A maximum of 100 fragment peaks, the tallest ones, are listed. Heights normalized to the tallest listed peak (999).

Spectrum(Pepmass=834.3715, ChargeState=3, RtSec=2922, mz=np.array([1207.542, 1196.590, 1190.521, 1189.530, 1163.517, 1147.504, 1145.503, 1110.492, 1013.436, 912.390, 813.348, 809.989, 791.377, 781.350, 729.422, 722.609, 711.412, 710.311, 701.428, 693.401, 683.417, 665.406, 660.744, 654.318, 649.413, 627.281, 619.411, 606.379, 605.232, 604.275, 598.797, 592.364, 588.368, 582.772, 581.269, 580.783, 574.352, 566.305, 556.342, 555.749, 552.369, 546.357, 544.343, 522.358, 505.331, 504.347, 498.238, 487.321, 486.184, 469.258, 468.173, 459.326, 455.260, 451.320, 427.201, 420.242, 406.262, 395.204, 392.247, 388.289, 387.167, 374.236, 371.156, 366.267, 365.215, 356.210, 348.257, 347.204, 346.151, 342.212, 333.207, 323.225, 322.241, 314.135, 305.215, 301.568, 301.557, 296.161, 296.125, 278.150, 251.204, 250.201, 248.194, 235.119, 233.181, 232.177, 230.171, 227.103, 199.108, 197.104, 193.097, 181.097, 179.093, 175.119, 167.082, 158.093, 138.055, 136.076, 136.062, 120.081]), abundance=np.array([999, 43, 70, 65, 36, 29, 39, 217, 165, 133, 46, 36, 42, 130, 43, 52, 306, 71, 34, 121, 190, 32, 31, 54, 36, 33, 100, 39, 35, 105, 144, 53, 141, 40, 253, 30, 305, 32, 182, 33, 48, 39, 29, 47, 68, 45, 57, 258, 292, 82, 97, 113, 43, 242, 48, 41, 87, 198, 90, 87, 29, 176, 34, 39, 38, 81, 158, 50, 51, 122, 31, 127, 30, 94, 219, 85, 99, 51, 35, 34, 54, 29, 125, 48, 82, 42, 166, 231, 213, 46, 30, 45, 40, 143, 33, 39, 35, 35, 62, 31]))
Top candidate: [TMTpro]-SIS[Phospho]HPESGDPPTMAEGEGYR, probability 55%; or [TMTpro]-SISHPES[Phospho]GDPPTMAEGEGYR, probability 30%; or [TMTpro]-S[Phospho]ISHPESGDPPTMAEGEGYR, probability 15%
From protein: Acyl-coenzyme A thioesterase 11 (Acot11, Q8VHQ9)
Taxon: Mus musculus
Fragment annotation, assuming the first: 136.076 [immonium Y] | 158.093 [y1-NH3] | 175.119 [y1] | 181.097 [internal-PT-H2O] | 199.108 [internal-PT] | 227.103 [internal-PE] | 235.119 [internal-HP] | 278.150 [internal-PPT-H2O] | 296.125 [internal-PES-H2O] | 296.161 [internal-PPT] | 305.215 [cleaved tag] | 314.135 [internal-PES] | 356.210 [b4-H3PO4++] | 371.156 [internal-PESG] | 392.247 [b1] | 395.204 [y3] | 427.201 [internal-PPTM] | 469.258 [b6-H3PO4++] | 486.184 [internal-PESGD] | 487.321 [b2-H2O] | 498.238 [internal-PPTMA] | 505.331 [b2] | 555.749 [y10++] | 574.352 [b3-H3PO4] | 581.269 [y5] | 598.797 [b9-H3PO4++] | 604.275 [y11++] | 627.281 [internal-PPTMAE] | 654.318 [b3-H2O] | 710.311 [y6] | 711.412 [b4-H3PO4] | 781.350 [y7] | 791.377 [b4-H2O] | 912.390 [y8] | 1013.436 [y9] | 1110.492 [y10] | 1189.530 [y11-H2O] | 1190.521 [y11-NH3] | 1196.590 [b9-H3PO4] | 1207.542 [y11]

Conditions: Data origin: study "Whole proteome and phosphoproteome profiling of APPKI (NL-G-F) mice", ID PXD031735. This one is from Mus musculus. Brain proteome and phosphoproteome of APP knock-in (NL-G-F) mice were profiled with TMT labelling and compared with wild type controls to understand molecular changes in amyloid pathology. Sample conditions: material: brain. Peptides were generated by digestion with trypsin. The instrument in this experiment was Q Exactive HF; ions were fragmented by HCD.